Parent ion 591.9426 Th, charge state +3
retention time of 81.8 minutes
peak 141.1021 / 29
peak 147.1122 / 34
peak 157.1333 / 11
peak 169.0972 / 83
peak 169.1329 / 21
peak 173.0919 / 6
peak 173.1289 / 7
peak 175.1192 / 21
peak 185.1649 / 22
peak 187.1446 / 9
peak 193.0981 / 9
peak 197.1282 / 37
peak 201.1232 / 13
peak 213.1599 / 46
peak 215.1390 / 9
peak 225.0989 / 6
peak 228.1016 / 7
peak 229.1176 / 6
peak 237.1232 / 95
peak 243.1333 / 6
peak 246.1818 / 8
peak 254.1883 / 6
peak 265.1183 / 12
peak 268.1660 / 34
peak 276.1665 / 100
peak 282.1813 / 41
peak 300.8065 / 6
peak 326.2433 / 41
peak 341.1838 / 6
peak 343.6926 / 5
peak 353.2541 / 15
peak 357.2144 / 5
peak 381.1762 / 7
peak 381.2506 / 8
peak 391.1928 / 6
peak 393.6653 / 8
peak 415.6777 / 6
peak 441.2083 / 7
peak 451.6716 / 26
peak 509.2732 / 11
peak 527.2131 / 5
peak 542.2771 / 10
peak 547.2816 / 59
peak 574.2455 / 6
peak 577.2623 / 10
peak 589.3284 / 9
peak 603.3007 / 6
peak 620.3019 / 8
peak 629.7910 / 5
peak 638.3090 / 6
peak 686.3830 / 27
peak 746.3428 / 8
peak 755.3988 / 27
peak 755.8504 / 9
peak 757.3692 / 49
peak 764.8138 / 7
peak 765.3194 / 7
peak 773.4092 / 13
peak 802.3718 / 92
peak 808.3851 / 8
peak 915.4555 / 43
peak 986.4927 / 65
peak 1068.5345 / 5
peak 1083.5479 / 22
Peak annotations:
  147.11 y1
  246.18 y2
  589.33 y6
  686.38 y7
  343.69 y7 2+
  773.41 y8
  638.31 y12 2+
  265.12 b2
  451.67 b7 2+
  764.81 b14 2+
  357.21 y3-NH3
  755.40 y8-H2O
  629.79 y12-NH3 2+
  746.34 y14-H2O 2+
  237.12 a2
  341.18 int(VSPG)
  441.21 int(PGSAQ)
  765.32 b14 2+ isotope
Plausible peptides:
1) TYFSHIDVSPGSAQVK and a calcium ion in place of two protons (+37.947 Da), position not fixed by the fragments (confidence 90%)
Observed mass: 1772.806 Da

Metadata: Taxon: Rattus norvegicus. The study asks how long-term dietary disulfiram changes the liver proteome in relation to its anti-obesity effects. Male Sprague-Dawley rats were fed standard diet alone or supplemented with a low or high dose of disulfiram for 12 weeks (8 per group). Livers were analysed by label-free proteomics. Sample conditions: strain: Sprague-Dawley; material: liver; treatment: disulfiram; dose: 100 mg/kg body weight; medium: standard diet; time: 12 weeks. The protein sample was treated with trypsin for digestion. Tandem mass spectra were obtained on Q Exactive by means of HCD fragmentation.